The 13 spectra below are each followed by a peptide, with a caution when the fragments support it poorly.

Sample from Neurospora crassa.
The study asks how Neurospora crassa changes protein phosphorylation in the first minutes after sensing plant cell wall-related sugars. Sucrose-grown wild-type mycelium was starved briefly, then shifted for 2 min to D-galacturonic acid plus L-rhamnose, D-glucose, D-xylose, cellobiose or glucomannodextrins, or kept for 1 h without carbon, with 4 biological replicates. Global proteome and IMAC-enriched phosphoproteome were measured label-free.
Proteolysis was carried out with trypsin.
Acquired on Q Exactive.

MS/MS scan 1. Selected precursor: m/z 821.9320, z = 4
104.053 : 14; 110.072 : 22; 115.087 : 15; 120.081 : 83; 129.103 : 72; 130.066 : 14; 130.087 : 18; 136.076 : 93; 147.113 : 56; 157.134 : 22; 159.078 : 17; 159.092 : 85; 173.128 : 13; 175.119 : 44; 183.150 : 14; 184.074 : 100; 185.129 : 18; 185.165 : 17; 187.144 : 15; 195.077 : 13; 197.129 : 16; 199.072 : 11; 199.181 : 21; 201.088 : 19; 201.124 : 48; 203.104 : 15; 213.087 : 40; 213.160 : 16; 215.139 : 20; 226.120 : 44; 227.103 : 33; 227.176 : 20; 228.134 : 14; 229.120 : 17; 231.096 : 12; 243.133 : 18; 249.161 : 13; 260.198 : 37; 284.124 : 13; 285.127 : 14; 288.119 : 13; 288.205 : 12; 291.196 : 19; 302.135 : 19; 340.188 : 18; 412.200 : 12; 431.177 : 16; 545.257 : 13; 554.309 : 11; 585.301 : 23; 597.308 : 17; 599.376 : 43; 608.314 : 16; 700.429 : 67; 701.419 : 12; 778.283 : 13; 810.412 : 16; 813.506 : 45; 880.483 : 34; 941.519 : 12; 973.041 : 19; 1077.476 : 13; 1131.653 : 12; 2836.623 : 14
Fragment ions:
* 104.053 = Imm-M
* 129.103 = y1-18
* 130.087 = y1-17
* 147.113 = y1
* 159.092 = Imm-W
* 187.144 = y3^2
* 260.198 = y2
* 288.119 = ESA internal
* 340.188 = PEL internal
* 412.200 = PQW internal
* 585.301 = b5
* 597.308 = b10-17^2
* 599.376 = y5
* 700.429 = y6
* 810.412 = b7
* 813.506 = y7
What it could be: {"DNNKLPQWLTVMTESAEITDALLTPELIK as its M+1 isotope": "90%"}

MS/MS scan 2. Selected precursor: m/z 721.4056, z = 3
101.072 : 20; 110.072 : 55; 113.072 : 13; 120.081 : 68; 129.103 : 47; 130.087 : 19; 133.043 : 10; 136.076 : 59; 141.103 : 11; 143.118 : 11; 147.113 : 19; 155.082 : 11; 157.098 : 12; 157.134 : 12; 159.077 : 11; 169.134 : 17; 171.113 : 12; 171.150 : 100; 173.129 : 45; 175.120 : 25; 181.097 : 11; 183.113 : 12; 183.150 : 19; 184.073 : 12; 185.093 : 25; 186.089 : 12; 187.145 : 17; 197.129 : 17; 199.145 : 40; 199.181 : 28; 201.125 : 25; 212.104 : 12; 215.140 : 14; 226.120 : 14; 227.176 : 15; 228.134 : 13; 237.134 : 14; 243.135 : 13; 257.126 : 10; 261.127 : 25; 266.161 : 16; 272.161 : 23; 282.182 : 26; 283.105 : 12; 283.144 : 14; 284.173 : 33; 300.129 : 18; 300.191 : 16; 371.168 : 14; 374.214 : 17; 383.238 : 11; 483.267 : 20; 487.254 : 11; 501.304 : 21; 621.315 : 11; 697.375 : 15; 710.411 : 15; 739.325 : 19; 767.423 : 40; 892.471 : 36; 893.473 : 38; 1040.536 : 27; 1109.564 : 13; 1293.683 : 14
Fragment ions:
* 101.072 = Imm-Q
* 110.072 = Imm-H
* 129.103 = y1-18
* 130.087 = y1-17
* 147.113 = y1
* 171.150 = a2
* 199.145 = b2
* 257.126 = GQA internal
* 266.161 = y2-18
* 282.182 = b3-18
* 284.173 = y2
* 300.129 = NGQ internal
* 300.191 = b3
* 371.168 = NGQA internal
* 383.238 = y3
* 710.411 = y6
* 767.423 = y7
* 1109.564 = y10
* 1293.683 = y12
What it could be: {"VVTVNGQAVALDNLGPMVVHK as its M+1 isotope": "70%", "VVTVN[+0.9840]GQAVALDNLGPMVVHK": "15%"}
The 1 Da shift has two readings: isotope or deamidation.

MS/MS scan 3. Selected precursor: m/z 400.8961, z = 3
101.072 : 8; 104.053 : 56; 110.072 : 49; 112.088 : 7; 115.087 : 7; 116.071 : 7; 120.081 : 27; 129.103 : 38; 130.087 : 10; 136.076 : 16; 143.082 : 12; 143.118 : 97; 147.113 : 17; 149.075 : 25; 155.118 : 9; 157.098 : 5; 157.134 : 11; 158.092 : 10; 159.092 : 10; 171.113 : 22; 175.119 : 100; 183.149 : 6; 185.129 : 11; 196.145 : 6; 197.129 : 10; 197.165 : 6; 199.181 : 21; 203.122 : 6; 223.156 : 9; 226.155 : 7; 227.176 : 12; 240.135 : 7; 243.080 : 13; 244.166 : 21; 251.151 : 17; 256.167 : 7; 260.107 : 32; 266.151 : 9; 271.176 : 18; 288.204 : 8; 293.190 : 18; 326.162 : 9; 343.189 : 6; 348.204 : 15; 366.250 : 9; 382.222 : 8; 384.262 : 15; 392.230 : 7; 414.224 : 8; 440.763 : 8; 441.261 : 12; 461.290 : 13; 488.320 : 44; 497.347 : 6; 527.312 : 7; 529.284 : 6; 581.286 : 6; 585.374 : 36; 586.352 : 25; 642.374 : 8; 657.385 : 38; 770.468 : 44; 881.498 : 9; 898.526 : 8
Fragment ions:
* 101.072 = Imm-Q
* 104.053 = Imm-M
* 112.088 = Imm-R-17
* 129.103 = y1-18
* 130.087 = y1-17
* 143.118 = a2
* 147.113 = y1
* 159.092 = Imm-W
* 171.113 = b2
* 226.155 = y2-18
* 244.166 = y2
* 414.224 = AWR internal
* 527.312 = LAWR internal
* 586.352 = y4
* 657.385 = y5
* 770.468 = y6
* 881.498 = y7-17
* 898.526 = y7
What it could be: {"AVMQLAWRPK as its M+1 isotope": "99%"}

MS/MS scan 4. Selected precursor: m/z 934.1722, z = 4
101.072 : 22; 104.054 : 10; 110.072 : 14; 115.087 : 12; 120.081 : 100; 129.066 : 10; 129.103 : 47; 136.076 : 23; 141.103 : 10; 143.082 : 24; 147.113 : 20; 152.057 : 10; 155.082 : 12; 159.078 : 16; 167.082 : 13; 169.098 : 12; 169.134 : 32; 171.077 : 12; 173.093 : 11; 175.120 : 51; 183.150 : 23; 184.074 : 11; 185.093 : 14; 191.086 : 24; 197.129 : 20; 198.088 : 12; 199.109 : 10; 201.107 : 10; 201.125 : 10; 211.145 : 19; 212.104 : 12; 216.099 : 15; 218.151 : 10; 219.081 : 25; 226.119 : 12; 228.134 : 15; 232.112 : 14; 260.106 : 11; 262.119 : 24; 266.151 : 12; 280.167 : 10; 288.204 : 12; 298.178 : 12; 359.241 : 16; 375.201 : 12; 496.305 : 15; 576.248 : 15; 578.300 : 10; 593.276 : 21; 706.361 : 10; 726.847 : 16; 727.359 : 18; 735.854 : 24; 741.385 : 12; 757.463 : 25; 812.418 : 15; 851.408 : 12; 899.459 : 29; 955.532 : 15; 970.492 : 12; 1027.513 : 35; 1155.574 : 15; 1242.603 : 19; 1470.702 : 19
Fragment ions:
* 101.072 = Imm-Q
* 104.054 = Imm-M
* 110.072 = Imm-H
* 120.081 = Imm-F
* 129.066 = GA internal
* 155.082 = TA-18 internal
* 159.078 = TG internal
* 169.134 = PV-28 internal
* 173.093 = TA internal
* 175.120 = y1
* 191.086 = a2
* 197.129 = PV internal
* 198.088 = SQ-18 internal
* 199.109 = TP internal
* 201.125 = VT internal
* 216.099 = SQ internal
* 219.081 = b2
* 228.134 = NL internal
* 232.112 = C[+57.0215]V-28 internal
* 260.106 = C[+57.0215]V internal
* 262.119 = FN internal
* 280.167 = PVT-18 internal
* 288.204 = y2
* 298.178 = PVT internal
* 359.241 = y3
* 375.201 = FNL internal
* 496.305 = y4
* 576.248 = b5-17
* 593.276 = b5
* 706.361 = b6
* 726.847 = y14-18^2
* 735.854 = y14^2
* 741.385 = y6
* 812.418 = y7
* 899.459 = y8
* 970.492 = y9
* 1027.513 = y10
* 1155.574 = y11
* 1242.603 = y12
* 1470.702 = y14
What it could be: {"SMFNLLC[+57.0215]VSETAQS[+79.9663]PVTGASTPMSQGASANMHALR as its M+2 isotope": "50%", "SMFNLLC[+57.0215]VS[+79.9663]ETAQSPVTGASTPMSQGASANMHALR as its M+2 isotope": "15%", "SMFNLLC[+57.0215]VSET[+79.9663]AQSPVTGASTPMSQGASANMHALR as its M+2 isotope": "5%", "SMFNLLC[+57.0215]VSETAQSPVT[+79.9663]GASTPMSQGASANMHALR as its M+2 isotope": "5%"}
These differ only in where the modification sits.

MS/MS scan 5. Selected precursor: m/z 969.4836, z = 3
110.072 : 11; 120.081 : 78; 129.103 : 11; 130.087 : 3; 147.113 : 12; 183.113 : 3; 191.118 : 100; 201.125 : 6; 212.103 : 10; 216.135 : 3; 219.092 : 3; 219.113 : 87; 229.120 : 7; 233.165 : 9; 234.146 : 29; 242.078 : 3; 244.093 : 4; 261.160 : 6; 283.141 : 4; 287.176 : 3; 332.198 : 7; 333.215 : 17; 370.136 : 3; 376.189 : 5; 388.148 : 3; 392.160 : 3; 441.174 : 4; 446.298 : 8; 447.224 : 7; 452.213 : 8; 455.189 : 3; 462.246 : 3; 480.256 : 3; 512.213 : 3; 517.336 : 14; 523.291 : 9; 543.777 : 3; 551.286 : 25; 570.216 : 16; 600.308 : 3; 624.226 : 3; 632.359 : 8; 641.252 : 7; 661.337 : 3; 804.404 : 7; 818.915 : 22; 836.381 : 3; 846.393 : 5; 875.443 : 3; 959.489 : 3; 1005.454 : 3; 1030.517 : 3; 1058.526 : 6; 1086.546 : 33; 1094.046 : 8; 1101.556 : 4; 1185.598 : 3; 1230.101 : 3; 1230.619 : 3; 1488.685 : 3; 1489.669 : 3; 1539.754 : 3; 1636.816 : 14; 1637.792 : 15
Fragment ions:
* 110.072 = Imm-H
* 120.081 = Imm-F
* 129.103 = y1-18
* 130.087 = y1-17
* 147.113 = y1
* 191.118 = a2
* 201.125 = LD-28 internal
* 212.103 = PN internal
* 216.135 = y2-18
* 219.113 = b2
* 229.120 = LD internal
* 233.165 = FL-28 internal
* 234.146 = y2
* 244.093 = AGD internal
* 261.160 = FL internal
* 283.141 = PNA internal
* 332.198 = b3
* 333.215 = y3
* 376.189 = FLD internal
* 446.298 = y4
* 447.224 = b4
* 452.213 = PPQE internal
* 455.189 = PNAGD internal
* 517.336 = y5
* 543.777 = y11^2
* 551.286 = PPQEV internal
* 570.216 = PNAGDD internal
* 632.359 = y6
* 804.404 = y8
* 818.915 = y16^2
* 875.443 = y9
* 1058.526 = y21^2
* 1086.546 = y11
* 1094.046 = y22^2
* 1185.598 = y12
* 1230.101 = y26^2
* 1539.754 = y15
* 1636.816 = y16
What it could be: {"AFLDGSGAAALASHPPQEVPNAGDDALVSK as its M+1 isotope": "99%"}

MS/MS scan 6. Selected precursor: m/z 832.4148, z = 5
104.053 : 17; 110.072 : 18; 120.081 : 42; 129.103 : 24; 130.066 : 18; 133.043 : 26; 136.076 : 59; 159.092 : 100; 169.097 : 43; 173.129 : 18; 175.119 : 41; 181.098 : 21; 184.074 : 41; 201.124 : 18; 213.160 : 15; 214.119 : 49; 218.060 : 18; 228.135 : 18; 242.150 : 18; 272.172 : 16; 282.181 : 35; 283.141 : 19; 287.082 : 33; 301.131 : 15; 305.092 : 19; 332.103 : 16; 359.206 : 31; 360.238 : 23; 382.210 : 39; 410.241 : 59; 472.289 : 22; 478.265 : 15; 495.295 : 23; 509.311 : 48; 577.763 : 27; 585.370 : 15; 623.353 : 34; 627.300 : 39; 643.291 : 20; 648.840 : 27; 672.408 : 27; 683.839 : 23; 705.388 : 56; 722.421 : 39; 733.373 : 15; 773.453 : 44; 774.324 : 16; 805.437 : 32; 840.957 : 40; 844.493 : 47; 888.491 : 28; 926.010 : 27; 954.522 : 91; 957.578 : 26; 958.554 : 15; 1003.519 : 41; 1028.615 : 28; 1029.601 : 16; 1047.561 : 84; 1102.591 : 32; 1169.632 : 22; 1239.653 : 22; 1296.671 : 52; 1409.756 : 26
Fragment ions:
* 104.053 = Imm-M
* 110.072 = Imm-H
* 133.043 = Imm-C(cam)
* 136.076 = Imm-Y
* 159.092 = Imm-W
* 169.097 = PA internal
* 173.129 = SI-28 internal
* 175.119 = y1
* 201.124 = SI internal
* 214.119 = b2
* 218.060 = C[+57.0215]G internal
* 228.135 = QV internal
* 242.150 = IQ internal
* 282.181 = PAI internal
* 283.141 = NPA internal
* 287.082 = C[+57.0215]GS-18 internal
* 301.131 = WGG internal
* 305.092 = C[+57.0215]GS internal
* 360.238 = y3
* 382.210 = b4
* 410.241 = PAIQ internal
* 478.265 = b5-17
* 495.295 = b5
* 509.311 = PAIQV internal
* 623.353 = b6
* 648.840 = y12^2
* 705.388 = y13^2
* 722.421 = b7
* 805.437 = y15^2
* 840.957 = y16^2
* 888.491 = y8
* 926.010 = y18^2
* 954.522 = y19^2
* 1003.519 = y9
* 1047.561 = y20^2
* 1102.591 = y10
* 1239.653 = y11
* 1296.671 = y12
* 1409.756 = y13
What it could be: {"VNPAIQVPTLC[+57.0215]GN[+0.9840]MYC[+57.0215]GSVWGGLASIIGHVDSAQLEGKR as its M+2 isotope": "50%", "VNPAIQVPTLC[+57.0215]GNMYC[+57.0215]GSVWGGLASIIGHVDSAQLEGKR as its M+3 isotope": "35%"}
The 1 Da shift has two readings: isotope or deamidation.

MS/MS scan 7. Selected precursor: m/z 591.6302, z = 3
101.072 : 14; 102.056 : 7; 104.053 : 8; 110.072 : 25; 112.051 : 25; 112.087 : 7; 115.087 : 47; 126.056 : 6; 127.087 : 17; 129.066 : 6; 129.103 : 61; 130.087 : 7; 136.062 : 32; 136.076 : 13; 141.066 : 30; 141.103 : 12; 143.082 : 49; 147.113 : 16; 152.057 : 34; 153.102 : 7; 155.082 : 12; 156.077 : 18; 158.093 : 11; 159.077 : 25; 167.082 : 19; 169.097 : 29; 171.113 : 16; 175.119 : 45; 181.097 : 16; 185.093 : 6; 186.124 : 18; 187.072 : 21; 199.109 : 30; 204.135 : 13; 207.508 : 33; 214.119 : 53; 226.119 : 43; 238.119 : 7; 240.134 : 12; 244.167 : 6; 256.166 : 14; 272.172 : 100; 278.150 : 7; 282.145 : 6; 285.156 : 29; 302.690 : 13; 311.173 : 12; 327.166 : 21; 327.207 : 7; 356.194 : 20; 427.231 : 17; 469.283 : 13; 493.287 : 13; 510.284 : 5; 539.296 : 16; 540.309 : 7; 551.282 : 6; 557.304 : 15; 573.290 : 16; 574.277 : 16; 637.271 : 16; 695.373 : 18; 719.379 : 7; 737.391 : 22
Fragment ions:
* 101.072 = Imm-Q
* 112.087 = Imm-R-17
* 115.087 = a2
* 143.082 = b2
* 158.093 = y1-17
* 175.119 = y1
* 186.124 = a3
* 214.119 = b3
* 256.166 = AAL internal
* 272.172 = y2
* 285.156 = b4
* 327.166 = PQT internal
* 356.194 = b5
* 427.231 = b6
* 539.296 = y5-98
* 540.309 = b7
* 637.271 = y5
* 695.373 = y14-98^2
* 737.391 = y7-98
What it could be: {"AAAAAALAPQTPTPST[+79.9663]PR as its M+1 isotope": "30%", "AAAAAALAPQTPT[+79.9663]PSTPR as its M+1 isotope": "25%", "AAAAAALAPQT[+79.9663]PTPSTPR as its M+1 isotope": "25%", "AAAAAALAPQTPTPS[+79.9663]TPR as its M+1 isotope": "10%"}
These differ only in where the modification sits.

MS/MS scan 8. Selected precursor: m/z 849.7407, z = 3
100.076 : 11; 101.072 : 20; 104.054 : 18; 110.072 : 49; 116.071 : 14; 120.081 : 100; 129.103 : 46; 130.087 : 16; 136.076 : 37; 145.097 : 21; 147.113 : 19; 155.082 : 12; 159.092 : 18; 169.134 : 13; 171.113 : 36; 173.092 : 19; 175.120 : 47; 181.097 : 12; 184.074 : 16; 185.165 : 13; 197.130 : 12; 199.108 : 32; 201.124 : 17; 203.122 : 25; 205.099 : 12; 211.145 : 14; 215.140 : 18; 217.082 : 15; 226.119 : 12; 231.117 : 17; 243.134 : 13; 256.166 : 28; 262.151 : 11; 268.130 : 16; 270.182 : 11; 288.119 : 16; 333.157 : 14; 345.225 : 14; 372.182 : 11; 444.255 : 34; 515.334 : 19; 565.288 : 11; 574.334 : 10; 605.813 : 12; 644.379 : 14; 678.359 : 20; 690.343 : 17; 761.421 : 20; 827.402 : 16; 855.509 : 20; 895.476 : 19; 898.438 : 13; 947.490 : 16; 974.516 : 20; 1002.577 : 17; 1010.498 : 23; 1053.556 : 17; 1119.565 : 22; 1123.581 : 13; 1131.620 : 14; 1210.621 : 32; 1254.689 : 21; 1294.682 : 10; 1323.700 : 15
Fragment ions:
* 104.054 = Imm-M
* 110.072 = Imm-H
* 120.081 = Imm-F
* 145.097 = a2
* 155.082 = b2-18
* 173.092 = b2
* 175.120 = y1
* 270.182 = VAV internal
* 288.119 = SEA internal
* 345.225 = y3
* 515.334 = y5
* 605.813 = y11^2
* 644.379 = y6
* 895.476 = y8
* 1010.498 = y9
* 1123.581 = y10
* 1210.621 = y11
* 1323.700 = y12
What it could be: {"ATPTSEAATDMFLSLDNHEAVAVR as its M+1 isotope": "90%"}

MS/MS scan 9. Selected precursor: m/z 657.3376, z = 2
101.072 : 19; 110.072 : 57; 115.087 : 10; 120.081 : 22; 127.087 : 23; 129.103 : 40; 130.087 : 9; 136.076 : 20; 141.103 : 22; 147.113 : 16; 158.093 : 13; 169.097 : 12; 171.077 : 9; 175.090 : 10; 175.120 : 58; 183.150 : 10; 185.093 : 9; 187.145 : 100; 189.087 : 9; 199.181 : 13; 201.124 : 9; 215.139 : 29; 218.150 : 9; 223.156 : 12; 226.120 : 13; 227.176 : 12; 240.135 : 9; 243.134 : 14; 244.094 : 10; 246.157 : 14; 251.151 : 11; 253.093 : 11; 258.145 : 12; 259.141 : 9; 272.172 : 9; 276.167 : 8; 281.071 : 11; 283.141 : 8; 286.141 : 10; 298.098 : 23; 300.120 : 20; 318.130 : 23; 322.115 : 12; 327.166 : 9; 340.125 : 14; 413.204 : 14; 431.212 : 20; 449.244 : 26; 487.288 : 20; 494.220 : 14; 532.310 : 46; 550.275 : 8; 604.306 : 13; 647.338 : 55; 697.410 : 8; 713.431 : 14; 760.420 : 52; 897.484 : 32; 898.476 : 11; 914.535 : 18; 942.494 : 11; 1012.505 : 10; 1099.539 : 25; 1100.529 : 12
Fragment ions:
* 110.072 = Imm-H
* 158.093 = y1-17
* 175.120 = y1
* 187.145 = a2
* 201.124 = LS internal
* 215.139 = b2
* 223.156 = HI-28 internal
* 251.151 = HI internal
* 253.093 = DH internal
* 259.141 = y2-17
* 276.167 = y2
* 322.115 = SDH-18 internal
* 340.125 = SDH internal
* 449.244 = y7^2
* 532.310 = y4
* 550.275 = y9^2
* 647.338 = y5
* 760.420 = y6
* 897.484 = y7
* 1012.505 = y8
* 1099.539 = y9
What it could be: {"TLSDHIDE[+14.0157]ITR": "85%"}

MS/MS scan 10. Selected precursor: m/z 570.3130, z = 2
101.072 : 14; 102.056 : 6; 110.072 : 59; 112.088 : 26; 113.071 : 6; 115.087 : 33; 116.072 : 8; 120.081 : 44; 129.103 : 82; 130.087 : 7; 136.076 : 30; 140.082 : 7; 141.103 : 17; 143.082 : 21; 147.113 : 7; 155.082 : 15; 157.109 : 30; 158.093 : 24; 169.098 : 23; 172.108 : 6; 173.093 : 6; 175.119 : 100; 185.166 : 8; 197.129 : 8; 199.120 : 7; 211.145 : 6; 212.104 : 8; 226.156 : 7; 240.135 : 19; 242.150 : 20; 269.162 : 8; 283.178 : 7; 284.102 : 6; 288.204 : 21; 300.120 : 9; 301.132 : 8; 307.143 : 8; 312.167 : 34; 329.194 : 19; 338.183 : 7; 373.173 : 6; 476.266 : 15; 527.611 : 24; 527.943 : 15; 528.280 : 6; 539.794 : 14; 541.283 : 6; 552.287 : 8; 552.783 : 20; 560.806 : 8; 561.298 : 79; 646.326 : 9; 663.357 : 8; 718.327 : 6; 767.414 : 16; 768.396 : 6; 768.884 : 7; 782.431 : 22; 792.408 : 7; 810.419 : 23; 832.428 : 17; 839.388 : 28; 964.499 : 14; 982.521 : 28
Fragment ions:
* 101.072 = Imm-Q
* 112.088 = Imm-R-17
* 120.081 = Imm-F
* 136.076 = Imm-Y
* 157.109 = y1-18
* 158.093 = y1-17
* 175.119 = y1
* 312.167 = y3-17
* 329.194 = y3
* 476.266 = y4
* 560.806 = precursor-18^2
* 561.298 = precursor-17^2
* 646.326 = b5-17
* 663.357 = b5
* 767.414 = y6
* 782.431 = a6
* 792.408 = b6-18
* 810.419 = b6
* 964.499 = b8
* 982.521 = y8
What it could be: {"RSQYKFPGR as its M+1 isotope": "98%"}

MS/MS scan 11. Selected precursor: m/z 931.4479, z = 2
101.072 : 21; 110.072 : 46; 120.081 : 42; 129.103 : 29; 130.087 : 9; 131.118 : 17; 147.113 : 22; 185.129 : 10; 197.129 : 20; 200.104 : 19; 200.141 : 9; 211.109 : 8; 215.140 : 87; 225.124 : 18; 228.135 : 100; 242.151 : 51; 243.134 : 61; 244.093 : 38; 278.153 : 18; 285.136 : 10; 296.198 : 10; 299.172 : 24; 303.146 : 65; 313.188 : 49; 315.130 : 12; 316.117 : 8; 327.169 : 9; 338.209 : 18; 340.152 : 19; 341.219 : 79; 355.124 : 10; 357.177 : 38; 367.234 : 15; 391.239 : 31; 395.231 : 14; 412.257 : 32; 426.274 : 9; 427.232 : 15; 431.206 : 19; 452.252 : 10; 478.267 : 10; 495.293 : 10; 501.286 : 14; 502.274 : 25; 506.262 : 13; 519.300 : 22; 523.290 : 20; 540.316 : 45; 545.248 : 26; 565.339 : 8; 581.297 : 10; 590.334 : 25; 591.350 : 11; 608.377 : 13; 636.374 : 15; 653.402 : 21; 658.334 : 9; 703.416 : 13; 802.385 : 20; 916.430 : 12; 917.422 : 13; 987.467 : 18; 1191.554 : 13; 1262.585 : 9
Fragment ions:
* 101.072 = Imm-Q
* 110.072 = Imm-H
* 120.081 = Imm-F
* 215.140 = a2
* 225.124 = b2-18
* 243.134 = b2
* 244.093 = DAG internal
* 285.136 = y2-18
* 303.146 = y2
* 315.130 = QDA internal
* 338.209 = b3-18
* 357.177 = LQD internal
* 431.206 = y4
* 545.248 = y5
* 581.297 = b5-18
* 658.334 = y6
* 802.385 = y8
* 916.430 = y9
* 987.467 = y10
* 1191.554 = y12
* 1262.585 = y13
What it could be: {"EILQDAGFANGSINGAHF as its M+1 isotope": "99%"}

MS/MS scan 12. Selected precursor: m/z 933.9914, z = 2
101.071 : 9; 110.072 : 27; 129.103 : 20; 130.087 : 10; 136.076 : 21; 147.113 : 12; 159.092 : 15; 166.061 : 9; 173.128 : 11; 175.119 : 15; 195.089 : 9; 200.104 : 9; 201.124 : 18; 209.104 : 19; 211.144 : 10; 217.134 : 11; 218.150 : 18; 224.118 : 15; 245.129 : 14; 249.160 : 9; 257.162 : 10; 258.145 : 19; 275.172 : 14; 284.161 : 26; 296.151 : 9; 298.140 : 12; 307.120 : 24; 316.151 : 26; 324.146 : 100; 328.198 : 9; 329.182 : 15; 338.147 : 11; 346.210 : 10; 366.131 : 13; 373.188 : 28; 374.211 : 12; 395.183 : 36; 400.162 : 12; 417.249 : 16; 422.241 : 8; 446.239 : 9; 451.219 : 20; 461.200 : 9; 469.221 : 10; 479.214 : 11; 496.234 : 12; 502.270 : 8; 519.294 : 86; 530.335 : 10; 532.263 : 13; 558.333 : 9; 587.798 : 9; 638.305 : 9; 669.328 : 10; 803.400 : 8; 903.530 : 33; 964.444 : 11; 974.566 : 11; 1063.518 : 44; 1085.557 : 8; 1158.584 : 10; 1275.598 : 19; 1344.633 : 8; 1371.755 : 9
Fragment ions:
* 101.071 = Imm-Q
* 110.072 = Imm-H
* 129.103 = y1-18
* 130.087 = y1-17
* 136.076 = Imm-Y
* 147.113 = y1
* 159.092 = Imm-W
* 201.124 = y2-17
* 218.150 = y2
* 296.151 = a2
* 324.146 = b2
* 328.198 = y3-18
* 329.182 = y3-17
* 346.210 = y3
* 374.211 = PLY internal
* 395.183 = b3
* 417.249 = y4
* 469.221 = PYHA internal
* 496.234 = b4
* 530.335 = y5
* 558.333 = PLYLA internal
* 587.798 = b10^2
* 669.328 = b11^2
* 903.530 = y8
* 964.444 = b8
* 974.566 = y9
* 1371.755 = y12
What it could be: {"WHATPYHAPLYLAQAK": "99%"}

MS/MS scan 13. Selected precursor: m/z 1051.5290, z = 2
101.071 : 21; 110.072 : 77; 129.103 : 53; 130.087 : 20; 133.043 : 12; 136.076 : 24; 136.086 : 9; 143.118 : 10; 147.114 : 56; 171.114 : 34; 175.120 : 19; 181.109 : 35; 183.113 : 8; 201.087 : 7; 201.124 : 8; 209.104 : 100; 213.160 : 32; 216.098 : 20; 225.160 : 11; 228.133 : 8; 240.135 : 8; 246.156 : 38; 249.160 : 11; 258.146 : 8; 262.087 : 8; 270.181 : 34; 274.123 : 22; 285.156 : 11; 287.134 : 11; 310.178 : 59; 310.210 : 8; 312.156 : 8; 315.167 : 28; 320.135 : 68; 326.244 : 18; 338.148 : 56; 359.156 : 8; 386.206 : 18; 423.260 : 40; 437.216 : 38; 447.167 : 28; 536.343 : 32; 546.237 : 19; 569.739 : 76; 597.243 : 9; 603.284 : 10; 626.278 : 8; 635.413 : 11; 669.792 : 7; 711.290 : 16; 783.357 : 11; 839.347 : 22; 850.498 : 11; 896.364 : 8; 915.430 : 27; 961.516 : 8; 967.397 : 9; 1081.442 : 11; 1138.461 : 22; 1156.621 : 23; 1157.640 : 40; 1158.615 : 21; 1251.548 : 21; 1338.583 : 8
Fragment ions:
* 101.071 = Imm-Q
* 110.072 = Imm-H
* 129.103 = y1-18
* 130.087 = y1-17
* 133.043 = Imm-C(cam)
* 136.076 = Imm-Y
* 143.118 = GI-28 internal
* 147.114 = y1
* 171.114 = GI internal
* 181.109 = a2
* 183.113 = IS-18 internal
* 201.087 = AE internal
* 201.124 = IS internal
* 209.104 = b2
* 213.160 = VI internal
* 216.098 = SQ internal
* 228.133 = QV internal
* 240.135 = GIS-18 internal
* 258.146 = GIS internal
* 285.156 = NGI internal
* 310.178 = y2
* 315.167 = SQV internal
* 320.135 = b3-18
* 326.244 = VIL internal
* 338.148 = b3
* 423.260 = y3
* 437.216 = b4
* 536.343 = y4
* 569.739 = b11^2
* 597.243 = b5
* 626.278 = b12^2
* 635.413 = y5
* 669.792 = b13^2
* 711.290 = b6
* 783.357 = b15^2
* 839.347 = b7
* 850.498 = y7
* 896.364 = b8
* 967.397 = b9
* 1081.442 = b10
* 1138.461 = b11
* 1251.548 = b12
* 1338.583 = b13
What it could be: {"HAEVC[+57.0215]NQGANGISQVILYK as its M+1 isotope": "99%"}